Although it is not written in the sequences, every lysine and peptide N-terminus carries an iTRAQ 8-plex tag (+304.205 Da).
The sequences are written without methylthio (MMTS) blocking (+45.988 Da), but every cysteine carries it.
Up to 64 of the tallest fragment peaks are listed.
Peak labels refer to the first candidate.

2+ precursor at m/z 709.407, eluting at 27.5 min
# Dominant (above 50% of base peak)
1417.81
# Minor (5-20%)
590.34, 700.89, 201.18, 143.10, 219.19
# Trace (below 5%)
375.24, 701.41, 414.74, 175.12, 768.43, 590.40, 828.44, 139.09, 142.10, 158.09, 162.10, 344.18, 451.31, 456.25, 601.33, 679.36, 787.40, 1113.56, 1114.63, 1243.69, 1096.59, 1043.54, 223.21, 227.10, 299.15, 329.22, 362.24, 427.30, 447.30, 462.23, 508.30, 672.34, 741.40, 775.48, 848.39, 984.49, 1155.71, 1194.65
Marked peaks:
175.12,y1
375.24,y3
601.33,y5
414.74,y7^2
362.24,b1
590.34,b3
1243.69,b9
700.89,prec-NH3^2
1417.81,prec
Best hit: GLDARPEVTR
Certainty: 90%
Modifications: only the fixed ones; Theoretical neutral mass: 1416.7992 Da; Cleavages seen: 5 of 9; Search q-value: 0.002; Source protein: Cadherin-1 (CDH1, P12830); Neutral mass: 1416.799 Da; Residues whose order the peaks leave open: L2-D3, A4-R5, P6-E7, V8-T9

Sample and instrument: Source organism: Homo sapiens. Sample conditions: strain: Calu-3; material: cells. Proteins were digested with trypsin. Acquisition instrument: TripleTOF 5600.